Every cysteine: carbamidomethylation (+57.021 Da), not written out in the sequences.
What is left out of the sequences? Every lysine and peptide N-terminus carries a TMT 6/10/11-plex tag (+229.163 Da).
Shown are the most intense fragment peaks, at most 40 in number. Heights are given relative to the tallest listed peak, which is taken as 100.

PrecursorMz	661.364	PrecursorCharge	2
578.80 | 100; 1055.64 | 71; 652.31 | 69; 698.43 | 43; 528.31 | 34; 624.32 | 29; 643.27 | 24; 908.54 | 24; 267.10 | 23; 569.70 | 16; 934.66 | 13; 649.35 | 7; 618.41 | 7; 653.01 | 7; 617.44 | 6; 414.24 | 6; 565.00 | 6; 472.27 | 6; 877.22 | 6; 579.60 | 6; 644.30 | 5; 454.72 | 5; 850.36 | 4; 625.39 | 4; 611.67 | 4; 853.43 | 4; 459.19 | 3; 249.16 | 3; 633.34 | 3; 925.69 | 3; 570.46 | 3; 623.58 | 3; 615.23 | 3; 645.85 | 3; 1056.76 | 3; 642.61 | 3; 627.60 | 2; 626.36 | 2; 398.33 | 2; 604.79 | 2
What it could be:
  ELPEPLFTF: 99%
Matched intensity: 50% | Order taken from the database: E1-L2, P3-E4, P5-L6, T8-F9
Peak annotations: 249.16: y2-18; 267.10: y2; 414.24: y3; 472.27: b2; 624.32: y5; 625.39: y5 M+1; 652.31: precursor-18^2; 698.43: b4; 850.36: y7; 908.54: b6; 1055.64: b7; 1056.76: b7 M+1

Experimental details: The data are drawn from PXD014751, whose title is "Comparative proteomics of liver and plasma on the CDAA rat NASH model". The sample was sourced from Rattus norvegicus. The sample: strain: Han Wistar (RjHan:WI); time: 12 weeks on diet; diet: CDAA and CSAA animals mixed in one TMT plex. The enzyme used for digestion was trypsin. Tandem mass spectra were obtained on Orbitrap Fusion Lumos by means of CID fragmentation. Fragment masses are of low resolution, good to about 0.5 m/z.